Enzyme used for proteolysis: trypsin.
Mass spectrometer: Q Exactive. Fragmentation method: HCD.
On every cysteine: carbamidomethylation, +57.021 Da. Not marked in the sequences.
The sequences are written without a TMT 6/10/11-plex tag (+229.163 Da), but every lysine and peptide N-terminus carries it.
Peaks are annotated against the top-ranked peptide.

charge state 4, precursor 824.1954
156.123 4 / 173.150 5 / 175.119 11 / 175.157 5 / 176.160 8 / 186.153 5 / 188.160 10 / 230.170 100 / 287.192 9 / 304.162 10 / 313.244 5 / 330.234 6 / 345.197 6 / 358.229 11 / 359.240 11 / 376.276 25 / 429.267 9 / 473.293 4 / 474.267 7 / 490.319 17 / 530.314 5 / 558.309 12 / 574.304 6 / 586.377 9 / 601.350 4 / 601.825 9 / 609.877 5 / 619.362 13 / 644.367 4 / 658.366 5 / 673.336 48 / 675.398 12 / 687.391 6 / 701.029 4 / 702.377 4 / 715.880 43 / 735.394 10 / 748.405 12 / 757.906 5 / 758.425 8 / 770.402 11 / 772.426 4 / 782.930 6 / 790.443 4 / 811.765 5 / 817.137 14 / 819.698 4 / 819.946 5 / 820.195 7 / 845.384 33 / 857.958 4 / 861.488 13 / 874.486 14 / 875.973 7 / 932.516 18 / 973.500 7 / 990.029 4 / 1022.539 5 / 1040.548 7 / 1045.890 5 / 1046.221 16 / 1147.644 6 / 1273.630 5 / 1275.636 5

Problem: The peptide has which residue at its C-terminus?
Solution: That is lysine (K).

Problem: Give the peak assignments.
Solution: 230.170 is cleaved tag | 673.336 is b5 | 715.880 is b10(2+) | 845.384 is b7 | 376.276 is y1 | 932.516 is y12(2+) | 490.319 is y2 | 874.486 is y17(3+) | 817.137 is y15(3+) | 861.488 is y5 | 619.362 is y3 | 748.405 is y4 | 558.309 is b4 | 675.398 is y7(2+) | 358.229 is b2 | 586.377 is int(DKL) | 429.267 is b3 | 287.192 is b1 | 601.825 is b8(2+) | 820.195 is precursor-NH3(4+) M+1 | 875.973 is y11(2+) | 973.500 is b21(3+) | 330.234 is a2 | 811.765 is b17(3+) | 819.946 is precursor-NH3(4+) | 658.366 is b9(2+) | 530.314 is a4 | 609.877 is y6(2+) | 601.350 is y3-H2O | 473.293 is y2-NH3 | 819.698 is precursor-H2O(4+) | 857.958 is b13(2+) | 772.426 is b11(2+) | 790.443 is y9(2+) | 990.029 is y13(2+)

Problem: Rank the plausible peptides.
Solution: GAAEDGDKLDIGNTEMKLEENK (prob. 0.99)

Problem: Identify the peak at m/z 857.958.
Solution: The ion observed at m/z 857.958 is b13(2+). It represents the first 13 residues (GAAEDGDKLDIGN), charge 2+.